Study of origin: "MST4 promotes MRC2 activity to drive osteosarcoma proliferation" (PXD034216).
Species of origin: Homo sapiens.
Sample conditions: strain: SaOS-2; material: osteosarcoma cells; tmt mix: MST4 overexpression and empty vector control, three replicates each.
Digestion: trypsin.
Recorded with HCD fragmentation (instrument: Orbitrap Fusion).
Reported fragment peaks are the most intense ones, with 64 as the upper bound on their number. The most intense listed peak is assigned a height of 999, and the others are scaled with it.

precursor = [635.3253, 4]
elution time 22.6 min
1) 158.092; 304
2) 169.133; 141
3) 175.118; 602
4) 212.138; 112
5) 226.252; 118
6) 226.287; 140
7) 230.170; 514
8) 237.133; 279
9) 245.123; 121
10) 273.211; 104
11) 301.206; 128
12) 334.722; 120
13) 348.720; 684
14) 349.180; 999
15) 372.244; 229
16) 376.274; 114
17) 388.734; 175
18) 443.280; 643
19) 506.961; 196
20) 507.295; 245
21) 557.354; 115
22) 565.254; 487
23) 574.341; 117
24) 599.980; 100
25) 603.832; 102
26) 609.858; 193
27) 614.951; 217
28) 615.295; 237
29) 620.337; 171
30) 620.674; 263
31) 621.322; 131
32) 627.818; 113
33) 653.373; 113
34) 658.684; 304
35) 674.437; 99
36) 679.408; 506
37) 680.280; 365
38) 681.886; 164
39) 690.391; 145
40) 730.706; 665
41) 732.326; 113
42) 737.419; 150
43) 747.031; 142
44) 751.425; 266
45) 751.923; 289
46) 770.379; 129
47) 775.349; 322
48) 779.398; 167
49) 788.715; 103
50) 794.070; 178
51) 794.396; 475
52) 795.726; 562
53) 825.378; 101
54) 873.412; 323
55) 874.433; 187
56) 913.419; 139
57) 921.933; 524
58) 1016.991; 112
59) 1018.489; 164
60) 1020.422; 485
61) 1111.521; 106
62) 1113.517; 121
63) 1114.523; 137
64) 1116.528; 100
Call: [+229.1629]-AAAPRPPVSAASGRPQDDTDSSR (firm)
PTMs: a TMT 6/10/11-plex tag on the N-terminus
Chemical formula: C101[13C]4H173N34[15N]O38
Calculated mass: 2537.2785 Da
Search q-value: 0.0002
From protein: WAS/WASL-interacting protein family member 2 (WIPF2, Q8TF74)
Residues: 120-142
Neutral mass: 2537.272 Da
Residues whose order the peaks leave open: P4-R5, P7-V8, S9-A10, P15-D17, T19-D20
Explained peaks:
1) 158.092; 304 [y1-NH3]
2) 169.133; 141 [none]
3) 175.118; 602 [y1]
4) 212.138; 112 [none]
5) 226.252; 118 [none]
6) 226.287; 140 [none]
7) 230.170; 514 [intact tag]
8) 237.133; 279 [none]
9) 245.123; 121 [y2-NH3]
10) 273.211; 104 [a1]
11) 301.206; 128 [b1]
12) 334.722; 120 [none]
13) 348.720; 684 [b5 2+]
14) 349.180; 999 [y3]
15) 372.244; 229 [b2]
16) 376.274; 114 [none]
17) 388.734; 175 [b6-NH3 2+]
18) 443.280; 643 [b3]
19) 506.961; 196 [b14 3+]
20) 507.295; 245 [b14 3+ iso1]
21) 557.354; 115 [none]
22) 565.254; 487 [y5]
23) 574.341; 117 [b10 2+]
24) 599.980; 100 [none]
25) 603.832; 102 [none]
26) 609.858; 193 [b11 2+]
27) 614.951; 217 [y18 3+]
28) 615.295; 237 [none]
29) 620.337; 171 [b17 3+]
30) 620.674; 263 [b17 3+ iso1]
31) 621.322; 131 [none]
32) 627.818; 113 [none]
33) 653.373; 113 [b12 2+]
34) 658.684; 304 [b18 3+]
35) 674.437; 99 [none]
36) 679.408; 506 [b5-NH3]
37) 680.280; 365 [y6]
38) 681.886; 164 [b13 2+]
39) 690.391; 145 [none]
40) 730.706; 665 [b20 3+]
41) 732.326; 113 [none]
42) 737.419; 150 [none]
43) 747.031; 142 [none]
44) 751.425; 266 [b14-NH3 2+]
45) 751.923; 289 [b14-NH3 2+ iso1]
46) 770.379; 129 [none]
47) 775.349; 322 [y15 2+]
48) 779.398; 167 [none]
49) 788.715; 103 [b22 3+]
50) 794.070; 178 [none]
51) 794.396; 475 [none]
52) 795.726; 562 [none]
53) 825.378; 101 [none]
54) 873.412; 323 [y17 2+]
55) 874.433; 187 [none]
56) 913.419; 139 [y18-NH3 2+]
57) 921.933; 524 [y18 2+]
58) 1016.991; 112 [none]
59) 1018.489; 164 [none]
60) 1020.422; 485 [y9]
61) 1111.521; 106 [none]
62) 1113.517; 121 [none]
63) 1114.523; 137 [none]
64) 1116.528; 100 [none]